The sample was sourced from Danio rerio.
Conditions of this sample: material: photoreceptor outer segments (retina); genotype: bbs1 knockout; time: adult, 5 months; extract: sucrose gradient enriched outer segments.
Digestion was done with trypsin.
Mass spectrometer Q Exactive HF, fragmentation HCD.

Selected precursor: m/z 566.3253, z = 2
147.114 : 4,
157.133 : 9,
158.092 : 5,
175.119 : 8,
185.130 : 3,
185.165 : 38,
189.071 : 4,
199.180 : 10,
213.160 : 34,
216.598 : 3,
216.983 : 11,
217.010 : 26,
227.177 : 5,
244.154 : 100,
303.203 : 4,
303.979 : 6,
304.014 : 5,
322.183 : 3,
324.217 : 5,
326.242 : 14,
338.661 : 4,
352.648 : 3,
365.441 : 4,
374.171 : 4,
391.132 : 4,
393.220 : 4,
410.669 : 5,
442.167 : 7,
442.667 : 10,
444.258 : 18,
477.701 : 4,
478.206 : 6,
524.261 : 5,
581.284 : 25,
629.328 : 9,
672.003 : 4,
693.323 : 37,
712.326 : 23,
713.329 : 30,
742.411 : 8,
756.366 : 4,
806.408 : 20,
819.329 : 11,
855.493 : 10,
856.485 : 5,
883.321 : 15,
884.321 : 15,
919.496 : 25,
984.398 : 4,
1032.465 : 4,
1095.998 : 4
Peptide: LVLLGDM[Oxidation]AVGK [98%]
Backbone bonds with an ion: 5 of 10
Protein match: Ras-related protein Rab-5B isoform X1 (rab5b, A0AB32TXV7)
Protein positions: 23-33
Species: Danio rerio
Precursor neutral mass: 1130.636 Da
Order taken from the database: L1-V2, G5-A8, V9-G10
Peak labels: 185.17 -> a2, 693.32 -> y7, 213.16 -> b2, 919.50 -> y9, 806.41 -> y8, 326.24 -> b3, 855.49 -> y9-CH4SO, 629.33 -> y7-CH4SO, 742.41 -> y8-CH4SO, 303.20 -> y3, 147.11 -> y1